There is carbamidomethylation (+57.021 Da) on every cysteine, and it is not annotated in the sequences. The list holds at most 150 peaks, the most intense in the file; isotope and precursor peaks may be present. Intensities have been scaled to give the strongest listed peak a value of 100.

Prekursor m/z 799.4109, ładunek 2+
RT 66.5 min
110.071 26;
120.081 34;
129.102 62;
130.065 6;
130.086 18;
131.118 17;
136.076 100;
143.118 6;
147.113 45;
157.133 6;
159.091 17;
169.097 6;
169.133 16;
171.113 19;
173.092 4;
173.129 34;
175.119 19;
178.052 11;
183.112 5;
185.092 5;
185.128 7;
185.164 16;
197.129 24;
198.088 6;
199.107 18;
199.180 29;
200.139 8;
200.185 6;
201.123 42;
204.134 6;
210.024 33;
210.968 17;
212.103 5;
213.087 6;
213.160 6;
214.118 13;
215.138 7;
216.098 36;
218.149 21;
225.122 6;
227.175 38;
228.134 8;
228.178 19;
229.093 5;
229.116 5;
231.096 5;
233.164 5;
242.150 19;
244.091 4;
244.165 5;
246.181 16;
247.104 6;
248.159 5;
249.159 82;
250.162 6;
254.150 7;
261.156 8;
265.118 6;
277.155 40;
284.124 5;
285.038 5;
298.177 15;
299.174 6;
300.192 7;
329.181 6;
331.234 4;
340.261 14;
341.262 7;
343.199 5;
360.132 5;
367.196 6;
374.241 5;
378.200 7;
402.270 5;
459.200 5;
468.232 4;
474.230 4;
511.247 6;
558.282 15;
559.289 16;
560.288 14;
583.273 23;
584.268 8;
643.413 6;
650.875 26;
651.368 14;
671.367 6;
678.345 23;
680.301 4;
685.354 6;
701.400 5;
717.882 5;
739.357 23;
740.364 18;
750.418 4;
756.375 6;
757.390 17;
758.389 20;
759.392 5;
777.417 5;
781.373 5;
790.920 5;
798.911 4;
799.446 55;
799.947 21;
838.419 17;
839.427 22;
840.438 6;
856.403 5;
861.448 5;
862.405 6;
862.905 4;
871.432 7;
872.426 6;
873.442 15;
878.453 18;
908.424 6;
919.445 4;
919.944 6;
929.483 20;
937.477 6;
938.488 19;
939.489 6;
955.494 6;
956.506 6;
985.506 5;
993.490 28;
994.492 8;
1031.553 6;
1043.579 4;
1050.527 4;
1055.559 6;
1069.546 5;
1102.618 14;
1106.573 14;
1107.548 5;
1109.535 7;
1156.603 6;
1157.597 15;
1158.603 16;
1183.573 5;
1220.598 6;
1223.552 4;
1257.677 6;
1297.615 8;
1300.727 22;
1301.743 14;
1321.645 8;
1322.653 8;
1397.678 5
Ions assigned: y1+ +K at 147.113, y2+ +A at 218.149, y3+ +I at 331.234, y4+ +A at 402.270, y6+ +M[Oxidation]E at 678.345, y7+ +V at 777.417, y8+ +T at 878.453, y9+ +D at 993.490, y10+ +L at 1106.573, y11+ +N at 1220.598, y12+ +T at 1321.645, b2+ +LY at 277.155, b3+ +T at 378.200, y1-H2O+ at 129.102, y1-NH3+ at 130.086, y2-H2O+ at 200.139, y2-NH3+ at 201.123, y8-NH3+ at 861.448, b4-H2O+ at 474.230, a2+ at 249.159, int(TNL) at 329.181, immonium Y at 136.076, a2+ 13C at 250.162, y9+ 13C at 994.492, y12+ 13C at 1322.653
Proposed sequence: LYTNLDTVM[Oxidation]EAIAK
Confidence in the match: 0.99
Runners-up: nothing close
Chemical formula: C70H116N16O24S; Intensity explained: 29%; Cleavages seen: 11 of 13; Precursor neutral mass: 1596.807 Da; Order not fixed by the main ion series: L1-Y2, M9-E10

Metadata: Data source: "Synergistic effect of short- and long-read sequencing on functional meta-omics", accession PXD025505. Proteins were cut into peptides with trypsin. These spectra were measured on Q Exactive HF.